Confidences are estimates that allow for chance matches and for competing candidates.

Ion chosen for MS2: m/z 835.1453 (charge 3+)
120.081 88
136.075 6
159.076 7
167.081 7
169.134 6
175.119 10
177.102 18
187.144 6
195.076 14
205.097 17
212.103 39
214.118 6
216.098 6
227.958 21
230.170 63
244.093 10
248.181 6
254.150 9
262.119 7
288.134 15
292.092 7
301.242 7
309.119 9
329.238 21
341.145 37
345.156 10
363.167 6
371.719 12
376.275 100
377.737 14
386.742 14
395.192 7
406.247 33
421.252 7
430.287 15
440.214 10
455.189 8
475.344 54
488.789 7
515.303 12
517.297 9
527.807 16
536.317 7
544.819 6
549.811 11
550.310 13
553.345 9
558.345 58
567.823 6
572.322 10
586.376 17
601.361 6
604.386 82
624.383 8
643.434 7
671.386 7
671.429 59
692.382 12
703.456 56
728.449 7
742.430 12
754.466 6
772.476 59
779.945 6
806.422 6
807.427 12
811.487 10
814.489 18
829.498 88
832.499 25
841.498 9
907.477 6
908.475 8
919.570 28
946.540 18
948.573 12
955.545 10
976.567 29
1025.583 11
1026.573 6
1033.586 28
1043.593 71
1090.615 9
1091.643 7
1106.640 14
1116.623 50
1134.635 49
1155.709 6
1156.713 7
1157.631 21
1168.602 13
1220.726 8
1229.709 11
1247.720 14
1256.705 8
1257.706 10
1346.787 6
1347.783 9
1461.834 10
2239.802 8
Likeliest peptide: (tmt)-VTQLTGFGTIVNPNEVEVK(tmt)
Estimated confidence: 0.99
Modified residues: a TMT 6/10/11-plex tag on the N-terminus and a TMT 6/10/11-plex tag on K19 | Theoretical neutral mass: 2502.4099 Da | Precursor mass error: +1.7 ppm | Intensity explained: 72% | From protein: Dihydrolipoyl dehydrogenase (Dld, Q9VVL7) | Residues: 143-161 | Species: Drosophila melanogaster | Precursor neutral mass: 2502.414 Da | Residues the ladder does not order: none
Assigned peaks: 376.275 [y1] | 475.344 [y2] | 604.386 [y3] | 703.456 [y4] | 832.499 [y5] | 946.540 [y6] | 1043.593 [y7] | 1157.631 [y8] | 1256.705 [y9] | 329.238 [b1] | 430.287 [b2] | 558.345 [b3] | 671.429 [b4] | 772.476 [b5] | 829.498 [b6] | 976.567 [b7] | 1033.586 [b8] | 1134.635 [b9] | 1247.720 [b10] | 1346.787 [b11] | 586.376 [y3-H2O] | 814.489 [y5-H2O] | 1025.583 [y7-H2O] | 1026.573 [y7-NH3] | 754.466 [b5-H2O] | 811.487 [b6-H2O] | 1116.623 [b9-H2O] | 1229.709 [b10-H2O] | 301.242 [a1] | 643.434 [a4] | 948.573 [a7] | 1106.640 [a9] | 159.076 [TG internal] | 177.102 [GF-CO internal] | 205.097 [GF internal] | 212.103 [NP internal] | 214.118 [VN internal] | 216.098 [NE-CO internal] | 244.093 [NE internal] | 262.119 [GFG internal] | 341.145 [PNE internal] | 363.167 [TGFG internal] | 440.214 [PNEV internal] | 455.189 [NPNE internal] | 120.081 [imm(F)] | 230.170 [cleaved tag] | 1257.706 [y9 M+1] | 1347.783 [b11 M+1]

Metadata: The biological material was derived from Drosophila melanogaster. Experimental condition: material: embryos; time: 18-24 h after egg laying; extract: anti-HA immunoprecipitation; mixed conditions: BRWD3-HA IP and Oregon-R control IP, 3 replicates each. Enzyme: trypsin. Instrument = Orbitrap Fusion; fragmentation = HCD.